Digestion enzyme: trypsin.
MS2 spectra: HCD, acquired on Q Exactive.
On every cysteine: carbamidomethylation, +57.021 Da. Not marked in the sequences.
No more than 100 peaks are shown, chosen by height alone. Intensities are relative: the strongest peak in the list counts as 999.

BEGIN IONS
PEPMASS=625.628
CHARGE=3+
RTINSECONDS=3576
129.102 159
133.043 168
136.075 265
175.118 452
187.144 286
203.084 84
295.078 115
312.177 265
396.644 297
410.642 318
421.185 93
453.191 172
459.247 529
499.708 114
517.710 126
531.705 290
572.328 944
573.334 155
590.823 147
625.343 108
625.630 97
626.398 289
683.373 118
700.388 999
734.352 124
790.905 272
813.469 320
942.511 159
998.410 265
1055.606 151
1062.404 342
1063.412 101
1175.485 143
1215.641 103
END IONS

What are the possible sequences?
  M[+15.9949]M[+15.9949]LDHCLELQLFHR, probability 99%

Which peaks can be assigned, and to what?
175.118  y1
312.177  y2
459.247  y3
572.328  y4
700.388  y5
813.469  y6
942.511  y7
1055.606  y8
1215.641  y9
734.352  y11++
790.905  y12++
295.078  b2
410.642  b6++
1062.404  b8
531.705  b8++
1175.485  b9
998.410  b8-CH4SO
625.630  prec+++
133.043  C(cam) immonium
573.334  y4 isotope
1063.412  b8 isotope

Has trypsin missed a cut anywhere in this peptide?
No site was missed.

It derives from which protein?
Spectrin alpha chain, non-erythrocytic 1 (Sptan1, P16546), residues 1439 to 1452.